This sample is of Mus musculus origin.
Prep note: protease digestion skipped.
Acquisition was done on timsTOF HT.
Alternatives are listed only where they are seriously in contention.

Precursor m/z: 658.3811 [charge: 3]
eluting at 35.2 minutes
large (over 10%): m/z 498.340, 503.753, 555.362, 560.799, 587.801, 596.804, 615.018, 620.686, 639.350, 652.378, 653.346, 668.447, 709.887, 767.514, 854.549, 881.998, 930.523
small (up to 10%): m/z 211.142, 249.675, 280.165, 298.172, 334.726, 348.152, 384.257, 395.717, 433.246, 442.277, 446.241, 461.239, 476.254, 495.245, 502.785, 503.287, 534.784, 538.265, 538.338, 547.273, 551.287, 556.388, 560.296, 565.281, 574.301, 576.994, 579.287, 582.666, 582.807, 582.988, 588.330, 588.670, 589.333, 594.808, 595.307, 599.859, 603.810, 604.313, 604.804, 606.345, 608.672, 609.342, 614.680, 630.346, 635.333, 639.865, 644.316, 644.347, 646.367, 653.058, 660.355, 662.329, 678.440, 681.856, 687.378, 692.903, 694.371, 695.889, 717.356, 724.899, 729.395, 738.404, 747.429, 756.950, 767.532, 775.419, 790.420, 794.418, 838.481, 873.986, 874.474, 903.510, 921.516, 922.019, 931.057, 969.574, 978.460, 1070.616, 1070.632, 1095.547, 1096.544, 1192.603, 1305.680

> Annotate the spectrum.
211.142: b2, 249.675: y4(2+), 280.165: b3-H2O, 298.172: b3, 334.726: y6(2+), 384.257: y7(2+), 433.246: a4, 461.239: b4, 476.254: int(PSYK), 498.340: y4, 502.785: b8(2+), 503.287: b8(2+) iso1, 538.338: y5-NH3, 551.287: b9-H2O(2+), 555.362: y5, 560.296: b9(2+), 560.799: b9(2+) iso1, 565.281: int(SYKW), 588.330: y15(3+), 589.333: b5, 594.808: b10-H2O(2+), 595.307: b10-NH3(2+), 599.859: y11(2+), 603.810: b10(2+), 606.345: int(YKWK), 620.686: y16(3+), 644.347: b11-H2O(2+), 652.378: precursor-H2O(3+), 653.346: b11(2+), 662.329: int(PSYKW), 668.447: y6, 692.903: y12(2+), 709.887: b12(2+), 729.395: b13-H2O(2+), 738.404: b13(2+), 756.950: y13(2+), 767.514: y7, 775.419: b6, 790.420: int(PSYKWK), 838.481: y14(2+), 854.549: y8, 881.998: y15(2+), 903.510: b7, 921.516: b16(2+), 922.019: y16-NH3(2+), 930.523: y16(2+), 969.574: y9, 1070.616: y10, 1305.680: b11

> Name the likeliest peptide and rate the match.
#1 IPSYKWKTDSVIGPIRL [0.99]